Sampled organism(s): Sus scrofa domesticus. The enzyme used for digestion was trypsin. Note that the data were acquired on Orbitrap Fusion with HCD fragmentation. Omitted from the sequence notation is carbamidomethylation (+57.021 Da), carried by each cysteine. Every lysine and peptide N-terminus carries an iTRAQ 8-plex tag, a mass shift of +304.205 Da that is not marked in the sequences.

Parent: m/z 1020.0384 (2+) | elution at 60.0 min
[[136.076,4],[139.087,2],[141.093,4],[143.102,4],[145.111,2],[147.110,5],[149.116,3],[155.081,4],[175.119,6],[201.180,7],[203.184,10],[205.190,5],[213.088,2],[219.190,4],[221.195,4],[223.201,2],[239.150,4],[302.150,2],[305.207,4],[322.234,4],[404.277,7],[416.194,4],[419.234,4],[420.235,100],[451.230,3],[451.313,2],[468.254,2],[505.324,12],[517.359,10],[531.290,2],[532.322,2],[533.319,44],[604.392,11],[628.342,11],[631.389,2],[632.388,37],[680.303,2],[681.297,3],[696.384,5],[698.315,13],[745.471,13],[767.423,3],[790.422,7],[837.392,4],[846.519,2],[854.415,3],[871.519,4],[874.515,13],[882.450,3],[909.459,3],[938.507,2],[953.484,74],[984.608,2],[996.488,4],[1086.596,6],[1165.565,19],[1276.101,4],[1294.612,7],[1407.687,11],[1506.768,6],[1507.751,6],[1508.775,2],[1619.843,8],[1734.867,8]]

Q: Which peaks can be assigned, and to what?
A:
  698.32 y6
  854.42 y7 +R
  953.48 y8 +V
  1165.57 y10 +PD
  1294.61 y11 +E
  1407.69 y12 +I
  1506.77 y13 +V
  1619.84 y14 +L
  420.24 b1 +D
  533.32 b2 +L
  632.39 b3 +V
  745.47 b4 +I
  874.52 b5 +E
  1086.60 b7 +PD
  680.30 y6-H2O
  681.30 y6-NH3
  837.39 y7-NH3
  505.32 a2
  604.39 a3
  846.52 a5
  155.08 PG internal
  213.09 PD internal
  302.15 PGF internal
  416.19 PGFN internal
  468.25 PDVR internal
  136.08 Y immonium

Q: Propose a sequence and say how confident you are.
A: DLVIEPDVRPGFNTY
Assignment confidence: 0.99
Runners-up: nothing close

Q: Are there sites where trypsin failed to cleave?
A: No missed cleavages.

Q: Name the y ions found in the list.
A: y6, y7, y8, y10, y11, y12, y13 and y14.